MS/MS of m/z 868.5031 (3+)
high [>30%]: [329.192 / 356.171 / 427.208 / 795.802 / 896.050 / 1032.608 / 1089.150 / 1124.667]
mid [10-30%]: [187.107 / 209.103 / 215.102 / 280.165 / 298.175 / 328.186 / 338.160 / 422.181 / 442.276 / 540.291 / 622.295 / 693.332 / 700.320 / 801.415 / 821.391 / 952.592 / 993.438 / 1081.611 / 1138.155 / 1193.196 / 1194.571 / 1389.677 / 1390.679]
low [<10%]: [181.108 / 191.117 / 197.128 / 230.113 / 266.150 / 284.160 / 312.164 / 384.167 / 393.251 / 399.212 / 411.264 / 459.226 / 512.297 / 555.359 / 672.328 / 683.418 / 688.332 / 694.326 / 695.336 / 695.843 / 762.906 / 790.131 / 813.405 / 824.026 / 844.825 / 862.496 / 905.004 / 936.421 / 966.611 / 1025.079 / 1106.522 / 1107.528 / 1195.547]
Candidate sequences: {"AFHALC[+57.0215]LGSGGLRLALGLLQLLPGR": "high, 99%"}
PTMs: carbamidomethylation on C6
Chemical formula: C118H199N35O29S
Intensity explained: 70%
Species: Homo sapiens
Residues the ladder does not order: G8-S9, G10-A15, G17-L19, P23-R25
Fragment matches:
y3	329.192
y4	442.276
y5	555.359
y6	683.418
y9	966.611
y16^2+	824.026
y18^2+	896.050
y19^2+	952.592
y20^2+	1032.608
y21^2+	1089.150
y22^2+	1124.667
y23^2+	1193.196
y23^3+	795.802
y24^3+	844.825
b3	356.171
b4	427.208
b5	540.291
b6	700.320
b7	813.405
b15^2+	762.906
b20^2+	1025.079
b21^2+	1081.611
b22^2+	1138.155
y3-NH3	312.164
b3-H2O	338.160
a2	191.117
a4	399.212
a5	512.297
a6	672.328
precursor-H2O^3+	862.496
int. HA-CO	181.108
int. HA	209.103

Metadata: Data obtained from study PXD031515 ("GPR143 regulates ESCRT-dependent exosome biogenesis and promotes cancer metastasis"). The sample was taken from Homo sapiens. Mass spectrometer: Q Exactive.